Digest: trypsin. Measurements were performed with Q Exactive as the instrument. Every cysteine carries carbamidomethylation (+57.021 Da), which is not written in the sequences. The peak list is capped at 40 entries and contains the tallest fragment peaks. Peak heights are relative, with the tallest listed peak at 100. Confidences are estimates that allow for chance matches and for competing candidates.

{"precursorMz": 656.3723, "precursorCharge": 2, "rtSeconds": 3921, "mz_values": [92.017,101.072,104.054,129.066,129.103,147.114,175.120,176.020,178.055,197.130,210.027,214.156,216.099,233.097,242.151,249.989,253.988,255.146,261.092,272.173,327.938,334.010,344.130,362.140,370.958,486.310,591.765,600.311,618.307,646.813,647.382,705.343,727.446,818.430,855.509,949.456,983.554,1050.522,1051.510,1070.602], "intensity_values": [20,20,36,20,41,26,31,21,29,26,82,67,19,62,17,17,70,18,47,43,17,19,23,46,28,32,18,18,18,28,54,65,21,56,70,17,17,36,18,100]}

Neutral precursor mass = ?
M = (m/z − 1.00728) × 2 = 1310.730 Da.

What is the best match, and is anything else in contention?
QISQGAQITLPR
Assignment confidence: high, 99%
Next best: none found

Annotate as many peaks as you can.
{"175.120": "y1+ +R", "272.173": "y2+ +P", "486.310": "y4+ +TL", "727.446": "y6+ +QI", "855.509": "y8+ +GA", "1070.602": "y10+ +SQ", "242.151": "b2+ +QI", "255.146": "y2-NH3+", "101.072": "a1+", "214.156": "a2+"}

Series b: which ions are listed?
b2.

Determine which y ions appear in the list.
y1, y2, y4, y6, y8 and y10.

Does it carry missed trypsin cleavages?
Count: 0.